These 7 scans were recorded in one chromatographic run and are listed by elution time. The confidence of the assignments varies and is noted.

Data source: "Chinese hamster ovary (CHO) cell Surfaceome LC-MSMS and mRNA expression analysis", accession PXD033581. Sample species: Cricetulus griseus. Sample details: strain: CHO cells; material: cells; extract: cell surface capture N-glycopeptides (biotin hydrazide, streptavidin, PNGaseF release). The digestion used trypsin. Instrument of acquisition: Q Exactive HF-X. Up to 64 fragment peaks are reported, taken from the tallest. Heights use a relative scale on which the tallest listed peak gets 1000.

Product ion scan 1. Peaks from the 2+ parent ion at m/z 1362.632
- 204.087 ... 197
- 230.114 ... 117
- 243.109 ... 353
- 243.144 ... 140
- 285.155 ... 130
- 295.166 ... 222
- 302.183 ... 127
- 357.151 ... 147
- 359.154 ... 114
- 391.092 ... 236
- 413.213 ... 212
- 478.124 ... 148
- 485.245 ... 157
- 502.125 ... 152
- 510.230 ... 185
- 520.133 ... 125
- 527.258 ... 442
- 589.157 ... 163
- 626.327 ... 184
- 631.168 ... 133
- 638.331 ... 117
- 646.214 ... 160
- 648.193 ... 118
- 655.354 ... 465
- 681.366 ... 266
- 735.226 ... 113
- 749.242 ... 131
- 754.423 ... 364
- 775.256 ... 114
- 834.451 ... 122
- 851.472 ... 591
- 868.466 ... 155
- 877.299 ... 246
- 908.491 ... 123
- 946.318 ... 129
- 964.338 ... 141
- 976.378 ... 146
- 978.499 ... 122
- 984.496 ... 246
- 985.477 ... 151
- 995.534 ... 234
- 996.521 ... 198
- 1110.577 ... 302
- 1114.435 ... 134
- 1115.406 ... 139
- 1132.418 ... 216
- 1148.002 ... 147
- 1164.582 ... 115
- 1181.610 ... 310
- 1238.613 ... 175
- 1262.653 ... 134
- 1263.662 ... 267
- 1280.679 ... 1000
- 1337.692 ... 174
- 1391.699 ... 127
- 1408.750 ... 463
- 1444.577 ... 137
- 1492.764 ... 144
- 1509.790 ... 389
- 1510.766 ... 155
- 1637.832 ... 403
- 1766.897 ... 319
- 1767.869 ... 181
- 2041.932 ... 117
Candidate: AVNQNKPVGSWVGATQEC[+58.0055]NDSSVLY (confidence 90%)
Annotation:
m/z 1280.68: b12
m/z 851.47: b8
m/z 655.35: b6
m/z 1408.75: b14
m/z 527.26: b5
m/z 1637.83: b16
m/z 1509.79: b15
m/z 243.11: internal NQ
m/z 1766.90: b17
m/z 1181.61: b11
m/z 1263.66: b12-NH3
m/z 391.09: internal C[+58.0055]ND
m/z 995.53: b10
m/z 295.17: y2
m/z 413.21: b4
m/z 510.23: b5-NH3
m/z 626.33: internal PVGSWV
m/z 1337.69: b13
m/z 485.25: internal NQNK
m/z 478.12: internal C[+58.0055]NDS
m/z 357.15: internal NQN
m/z 1148.00: y21-NH3²⁺
m/z 1492.76: b15-NH3
m/z 243.14: internal NK
m/z 1444.58: y13
m/z 1262.65: b12-H2O
m/z 285.16: b3
m/z 1391.70: b14-NH3
m/z 520.13: internal EC[+58.0055]ND
m/z 908.49: b9
m/z 834.45: b8-NH3
m/z 978.50: b10-NH3
m/z 2041.93: b19
m/z 638.33: b6-NH3
m/z 230.11: internal TQ
m/z 1164.58: b11-NH3
m/z 359.15: internal TQE

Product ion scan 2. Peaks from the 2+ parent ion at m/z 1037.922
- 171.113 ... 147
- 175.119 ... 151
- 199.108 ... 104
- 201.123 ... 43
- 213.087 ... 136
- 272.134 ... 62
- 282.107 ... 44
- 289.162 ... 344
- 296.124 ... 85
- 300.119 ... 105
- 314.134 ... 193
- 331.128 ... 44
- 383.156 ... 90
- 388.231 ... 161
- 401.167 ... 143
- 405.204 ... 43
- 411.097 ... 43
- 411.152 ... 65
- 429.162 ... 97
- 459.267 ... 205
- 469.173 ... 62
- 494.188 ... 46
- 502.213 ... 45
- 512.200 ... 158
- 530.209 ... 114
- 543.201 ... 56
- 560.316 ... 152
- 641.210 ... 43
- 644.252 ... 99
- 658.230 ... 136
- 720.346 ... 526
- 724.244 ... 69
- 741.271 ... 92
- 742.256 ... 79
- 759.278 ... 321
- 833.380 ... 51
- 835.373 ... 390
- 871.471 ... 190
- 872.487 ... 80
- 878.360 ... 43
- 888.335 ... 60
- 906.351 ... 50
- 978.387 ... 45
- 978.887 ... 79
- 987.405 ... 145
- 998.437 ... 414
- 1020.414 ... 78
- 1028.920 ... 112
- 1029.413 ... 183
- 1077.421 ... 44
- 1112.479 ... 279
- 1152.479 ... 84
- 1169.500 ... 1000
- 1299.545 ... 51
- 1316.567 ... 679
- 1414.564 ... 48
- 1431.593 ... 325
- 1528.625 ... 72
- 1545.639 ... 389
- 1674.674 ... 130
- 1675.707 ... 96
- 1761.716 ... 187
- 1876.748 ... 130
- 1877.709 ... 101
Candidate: TPDSENDFGNYNC[+58.0055]TAVNR (confidence 90%)
Annotation:
m/z 1169.50: y10
m/z 1316.57: y11
m/z 998.44: y8
m/z 835.37: y7
m/z 1545.64: y13
m/z 289.16: y2
m/z 1431.59: y12
m/z 759.28: b7
m/z 1112.48: y9
m/z 459.27: y4
m/z 314.13: b3
m/z 1761.72: y15
m/z 1029.41: precursor-NH3²⁺
m/z 388.23: y3
m/z 512.20: b5-H2O
m/z 560.32: y5
m/z 175.12: y1
m/z 171.11: a2
m/z 987.41: y17²⁺
m/z 401.17: b4
m/z 213.09: internal PD
m/z 658.23: internal PDSEND
m/z 1674.67: y14
m/z 1876.75: y16
m/z 530.21: b5
m/z 1028.92: precursor-H2O²⁺
m/z 300.12: internal PDS
m/z 199.11: b2
m/z 644.25: b6
m/z 429.16: internal PDSE
m/z 741.27: b7-H2O
m/z 383.16: b4-H2O
m/z 296.12: b3-H2O
m/z 1152.48: y10-NH3
m/z 978.89: y17-NH3²⁺
m/z 742.26: b7-NH3
m/z 1528.63: y13-NH3
m/z 272.13: y2-NH3
m/z 888.34: b8-H2O
m/z 543.20: internal PDSEN
m/z 1299.55: y11-NH3
m/z 906.35: b8
m/z 1414.56: y12-NH3
m/z 978.39: y17-H2O²⁺
m/z 502.21: a5
m/z 1077.42: b10
m/z 282.11: internal PDS-H2O

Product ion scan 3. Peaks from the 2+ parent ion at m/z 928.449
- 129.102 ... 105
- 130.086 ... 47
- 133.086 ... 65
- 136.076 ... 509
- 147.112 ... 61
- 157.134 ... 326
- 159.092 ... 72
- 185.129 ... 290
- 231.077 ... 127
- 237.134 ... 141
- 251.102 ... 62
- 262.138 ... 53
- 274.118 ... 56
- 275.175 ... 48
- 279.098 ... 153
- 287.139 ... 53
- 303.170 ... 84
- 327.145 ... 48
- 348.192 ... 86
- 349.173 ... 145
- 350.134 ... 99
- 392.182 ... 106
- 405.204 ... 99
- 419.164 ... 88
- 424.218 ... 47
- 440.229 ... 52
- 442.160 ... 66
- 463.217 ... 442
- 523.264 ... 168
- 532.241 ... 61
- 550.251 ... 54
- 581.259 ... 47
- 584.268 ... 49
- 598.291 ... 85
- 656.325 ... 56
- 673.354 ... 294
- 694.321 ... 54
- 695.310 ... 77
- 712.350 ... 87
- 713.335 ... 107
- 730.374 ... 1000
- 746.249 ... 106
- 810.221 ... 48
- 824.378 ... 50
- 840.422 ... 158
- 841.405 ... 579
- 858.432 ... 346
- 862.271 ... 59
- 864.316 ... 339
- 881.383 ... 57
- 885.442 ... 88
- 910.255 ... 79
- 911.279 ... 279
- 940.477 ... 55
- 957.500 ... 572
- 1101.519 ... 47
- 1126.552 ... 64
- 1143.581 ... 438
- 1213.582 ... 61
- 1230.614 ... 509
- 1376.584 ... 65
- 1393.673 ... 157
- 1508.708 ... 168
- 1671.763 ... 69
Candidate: ALYDYSWVQGPLNSN[Deamidated]K (confidence 99%)
Annotation:
m/z 730.37: y7
m/z 841.41: y8-NH3
m/z 957.50: y9
m/z 136.08: immonium Y
m/z 1230.61: y11
m/z 463.22: b4
m/z 1143.58: y10
m/z 858.43: y8
m/z 157.13: a2
m/z 673.35: y6
m/z 185.13: b2
m/z 1508.71: y13
m/z 840.42: y8-H2O
m/z 1393.67: b12
m/z 279.10: internal YD
m/z 349.17: y3
m/z 392.18: internal LYD
m/z 129.10: y1-H2O
m/z 348.19: b3
m/z 695.31: b6-H2O
m/z 159.09: immonium W
m/z 1671.76: y14
m/z 442.16: internal YDY
m/z 1126.55: y10-NH3
m/z 251.10: internal YS
m/z 1213.58: y11-NH3
m/z 147.11: y1
m/z 881.38: b7-H2O
m/z 656.33: y6-NH3
m/z 274.12: internal SW
m/z 940.48: y9-NH3
m/z 262.14: y2
m/z 130.09: y1-NH3

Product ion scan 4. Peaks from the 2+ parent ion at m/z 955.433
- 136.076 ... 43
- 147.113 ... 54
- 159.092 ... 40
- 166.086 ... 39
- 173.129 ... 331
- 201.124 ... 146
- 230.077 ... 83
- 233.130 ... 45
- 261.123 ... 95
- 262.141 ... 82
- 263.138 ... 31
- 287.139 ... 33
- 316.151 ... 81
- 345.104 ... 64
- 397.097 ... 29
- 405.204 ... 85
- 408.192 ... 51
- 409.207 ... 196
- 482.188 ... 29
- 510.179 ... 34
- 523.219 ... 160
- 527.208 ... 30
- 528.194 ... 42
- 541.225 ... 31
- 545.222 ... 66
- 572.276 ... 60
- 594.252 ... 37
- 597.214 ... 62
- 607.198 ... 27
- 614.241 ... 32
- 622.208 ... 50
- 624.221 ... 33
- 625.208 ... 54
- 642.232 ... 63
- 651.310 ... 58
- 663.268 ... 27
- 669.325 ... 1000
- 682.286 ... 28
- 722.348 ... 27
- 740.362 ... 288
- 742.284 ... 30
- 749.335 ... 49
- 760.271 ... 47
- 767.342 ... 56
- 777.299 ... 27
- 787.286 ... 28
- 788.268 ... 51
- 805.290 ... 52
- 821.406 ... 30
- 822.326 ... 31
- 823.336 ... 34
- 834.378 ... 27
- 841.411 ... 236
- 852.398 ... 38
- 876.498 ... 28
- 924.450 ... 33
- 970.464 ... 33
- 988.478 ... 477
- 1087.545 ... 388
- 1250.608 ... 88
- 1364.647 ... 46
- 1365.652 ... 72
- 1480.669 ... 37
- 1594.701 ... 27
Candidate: SLDNDNYVFTAPYFN[Deamidated]K as its M+1 isotope (confidence 55%); SLDNDN[Deamidated]YVFTAPYFN[Deamidated]K (confidence 35%)
A deamidated peptide is hard to tell from a heavier isotope of the unmodified one.
Annotation, taking the likeliest candidate:
m/z 669.33: y5
m/z 988.48: y8
m/z 1087.55: y9
m/z 173.13: a2
m/z 740.36: y6
m/z 841.41: y7
m/z 409.21: y3
m/z 523.22: internal PYFN[Deamidated]
m/z 201.12: b2
m/z 261.12: internal PY
m/z 1250.61: y10
m/z 230.08: internal DN
m/z 262.14: y2
m/z 316.15: b3
m/z 1365.65: y11 isotope
m/z 545.22: b5
m/z 345.10: internal DND
m/z 642.23: b6-NH3
m/z 572.28: y4
m/z 147.11: y1
m/z 408.19: internal PYF
m/z 1364.65: y11
m/z 233.13: internal PY-CO
m/z 136.08: immonium Y
m/z 528.19: b5-NH3
m/z 823.34: b7 isotope
m/z 970.46: y8-H2O
m/z 263.14: internal YV
m/z 822.33: b7
m/z 527.21: b5-H2O

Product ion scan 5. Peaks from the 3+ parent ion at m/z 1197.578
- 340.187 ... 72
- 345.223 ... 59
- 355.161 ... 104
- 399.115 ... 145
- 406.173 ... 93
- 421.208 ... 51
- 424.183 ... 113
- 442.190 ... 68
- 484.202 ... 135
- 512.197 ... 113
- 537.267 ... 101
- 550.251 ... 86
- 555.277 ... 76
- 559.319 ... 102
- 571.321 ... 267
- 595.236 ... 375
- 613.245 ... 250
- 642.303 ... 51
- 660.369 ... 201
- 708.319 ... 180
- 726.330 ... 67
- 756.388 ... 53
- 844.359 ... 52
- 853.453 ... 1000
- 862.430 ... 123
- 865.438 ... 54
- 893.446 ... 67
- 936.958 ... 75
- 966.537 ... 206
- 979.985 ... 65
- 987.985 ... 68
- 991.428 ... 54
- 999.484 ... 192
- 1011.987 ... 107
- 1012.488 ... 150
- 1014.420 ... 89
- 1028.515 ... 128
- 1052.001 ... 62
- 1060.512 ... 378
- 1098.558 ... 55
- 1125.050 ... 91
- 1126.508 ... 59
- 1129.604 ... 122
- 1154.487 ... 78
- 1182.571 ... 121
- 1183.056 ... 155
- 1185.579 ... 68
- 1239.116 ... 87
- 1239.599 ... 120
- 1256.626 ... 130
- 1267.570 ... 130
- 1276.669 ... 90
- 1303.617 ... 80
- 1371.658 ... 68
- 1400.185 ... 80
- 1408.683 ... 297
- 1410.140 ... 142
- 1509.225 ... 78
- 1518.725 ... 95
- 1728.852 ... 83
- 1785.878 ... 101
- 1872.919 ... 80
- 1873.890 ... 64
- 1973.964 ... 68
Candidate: EAATSLSNPIEIDFQTSGPIFN[Deamidated]ASVHSDTPSVTR as its M+1 isotope (confidence 65%); EAATSLSN[Deamidated]PIEIDFQTSGPIFN[Deamidated]ASVHSDTPSVTR (confidence 25%)
A deamidated peptide is hard to tell from a heavier isotope of the unmodified one.
Annotation, taking the likeliest candidate:
m/z 1408.68: y26²⁺
m/z 660.37: y6
m/z 999.48: y9
m/z 1256.63: y12
m/z 862.43: y8
m/z 1182.57: y22²⁺
m/z 1239.60: y12-NH3
m/z 355.16: b4-H2O
m/z 559.32: y5
m/z 1785.88: y17
m/z 1518.73: y14
m/z 1125.05: y21²⁺
m/z 1239.12: y23²⁺
m/z 1728.85: y16
m/z 1872.92: y18
m/z 1400.19: y26-NH3²⁺
m/z 1303.62: y24²⁺
m/z 1509.23: y28²⁺
m/z 555.28: b6-H2O
m/z 936.96: y18²⁺
m/z 340.19: internal PIE
m/z 442.19: b5-H2O
m/z 1371.66: y13
m/z 1185.58: y11
m/z 1973.96: y19
m/z 893.45: y17²⁺
m/z 1098.56: y10
m/z 642.30: b7-H2O

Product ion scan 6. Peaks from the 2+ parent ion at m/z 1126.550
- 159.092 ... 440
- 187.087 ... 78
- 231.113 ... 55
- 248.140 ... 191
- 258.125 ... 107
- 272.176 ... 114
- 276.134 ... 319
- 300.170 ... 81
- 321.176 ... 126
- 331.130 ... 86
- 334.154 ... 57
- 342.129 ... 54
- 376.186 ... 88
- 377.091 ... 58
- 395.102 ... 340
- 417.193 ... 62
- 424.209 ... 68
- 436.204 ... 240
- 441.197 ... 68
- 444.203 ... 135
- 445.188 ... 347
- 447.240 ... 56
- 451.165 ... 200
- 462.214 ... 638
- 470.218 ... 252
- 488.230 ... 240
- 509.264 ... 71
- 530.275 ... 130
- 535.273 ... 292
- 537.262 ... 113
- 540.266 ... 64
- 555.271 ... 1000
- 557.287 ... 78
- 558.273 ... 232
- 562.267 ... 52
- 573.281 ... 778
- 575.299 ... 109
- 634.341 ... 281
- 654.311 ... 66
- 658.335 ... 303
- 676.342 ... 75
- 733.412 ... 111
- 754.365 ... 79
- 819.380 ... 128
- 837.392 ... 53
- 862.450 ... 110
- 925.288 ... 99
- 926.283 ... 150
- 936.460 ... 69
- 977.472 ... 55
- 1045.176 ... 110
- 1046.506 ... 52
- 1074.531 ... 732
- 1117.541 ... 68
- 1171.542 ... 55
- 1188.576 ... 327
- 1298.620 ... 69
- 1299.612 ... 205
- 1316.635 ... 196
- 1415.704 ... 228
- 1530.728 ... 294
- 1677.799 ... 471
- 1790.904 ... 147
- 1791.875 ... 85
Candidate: QFWIFDVQNPDEVVVN[Deamidated]SSK (confidence 99%)
Annotation:
m/z 1074.53: y10
m/z 462.21: b3
m/z 1677.80: y15
m/z 159.09: immonium W
m/z 445.19: b3-NH3
m/z 1188.58: y11
m/z 276.13: b2
m/z 1530.73: y14
m/z 535.27: y5
m/z 634.34: y6
m/z 436.20: y4
m/z 558.27: b4-NH3
m/z 1415.70: y13
m/z 1299.61: y12-NH3
m/z 1316.64: y12
m/z 248.14: a2
m/z 444.20: b3-H2O
m/z 819.38: b6-H2O
m/z 321.18: y3
m/z 272.18: internal WI-CO
m/z 733.41: y7
m/z 862.45: y8
m/z 575.30: b4
m/z 258.13: b2-H2O
m/z 376.19: internal IFD
m/z 300.17: internal WI
m/z 557.29: b4-H2O
m/z 936.46: b7
m/z 1298.62: y12-H2O
m/z 441.20: internal PDEV
m/z 1117.54: precursor-H2O²⁺
m/z 540.27: internal PDEVV
m/z 334.15: internal FW
m/z 447.24: internal FWI
m/z 1171.54: y11-NH3
m/z 977.47: y9
m/z 342.13: internal PDE
m/z 837.39: b6
m/z 1046.51: b8-H2O
m/z 562.27: internal WIFD

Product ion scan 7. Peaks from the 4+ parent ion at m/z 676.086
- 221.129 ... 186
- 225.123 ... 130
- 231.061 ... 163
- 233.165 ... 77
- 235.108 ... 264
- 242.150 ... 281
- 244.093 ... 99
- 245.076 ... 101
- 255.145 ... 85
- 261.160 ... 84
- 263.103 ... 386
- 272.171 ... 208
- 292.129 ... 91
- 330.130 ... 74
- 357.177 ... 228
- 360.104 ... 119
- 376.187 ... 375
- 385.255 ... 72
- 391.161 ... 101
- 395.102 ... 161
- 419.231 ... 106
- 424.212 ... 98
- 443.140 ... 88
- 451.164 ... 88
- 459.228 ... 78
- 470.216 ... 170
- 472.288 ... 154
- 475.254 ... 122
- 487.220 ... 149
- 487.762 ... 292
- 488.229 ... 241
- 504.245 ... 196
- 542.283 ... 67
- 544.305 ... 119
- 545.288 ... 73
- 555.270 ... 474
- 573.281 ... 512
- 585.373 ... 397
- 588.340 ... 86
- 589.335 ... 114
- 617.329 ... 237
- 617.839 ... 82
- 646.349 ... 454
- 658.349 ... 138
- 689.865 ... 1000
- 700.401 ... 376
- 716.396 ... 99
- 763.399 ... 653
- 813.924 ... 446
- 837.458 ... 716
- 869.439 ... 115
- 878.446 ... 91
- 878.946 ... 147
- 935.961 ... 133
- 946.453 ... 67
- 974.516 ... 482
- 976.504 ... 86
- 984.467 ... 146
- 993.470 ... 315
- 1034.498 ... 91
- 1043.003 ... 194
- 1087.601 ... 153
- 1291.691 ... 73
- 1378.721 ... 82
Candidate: LQDFLVDN[Deamidated]ETFSGFLHHN[Deamidated]LSLPR (confidence 98%)
Annotation:
m/z 689.87: y12²⁺
m/z 837.46: y7
m/z 763.40: y13²⁺
m/z 974.52: y8
m/z 646.35: y11²⁺
m/z 813.92: y14²⁺
m/z 585.37: y5
m/z 263.10: internal DF
m/z 700.40: y6
m/z 376.19: internal DFL
m/z 993.47: y17²⁺
m/z 487.76: y8²⁺
m/z 242.15: b2
m/z 235.11: internal FS
m/z 617.33: b5
m/z 357.18: b3
m/z 272.17: y2
m/z 504.25: b4
m/z 1043.00: y18²⁺
m/z 231.06: internal DN[Deamidated]
m/z 472.29: y4
m/z 1087.60: y9
m/z 487.22: b4-NH3
m/z 878.95: y15²⁺ isotope
m/z 984.47: y17-H2O²⁺
m/z 935.96: y16²⁺
m/z 225.12: b2-NH3
m/z 475.25: internal DFLV
m/z 360.10: internal DN[Deamidated]E
m/z 544.31: y9²⁺
m/z 869.44: y15-H2O²⁺
m/z 589.34: a5
m/z 419.23: y7²⁺
m/z 245.08: internal N[Deamidated]E
m/z 391.16: internal QDF
m/z 716.40: b6
m/z 244.09: internal QD
m/z 1034.50: y18-NH3²⁺
m/z 878.45: y15²⁺
m/z 292.13: internal FSG
m/z 255.15: y2-NH3
m/z 261.16: internal FL
m/z 617.84: y10²⁺
m/z 1378.72: y12
m/z 233.17: internal FL-CO
m/z 330.13: internal VDN[Deamidated]
m/z 1291.69: y11
m/z 385.26: y3
m/z 946.45: b8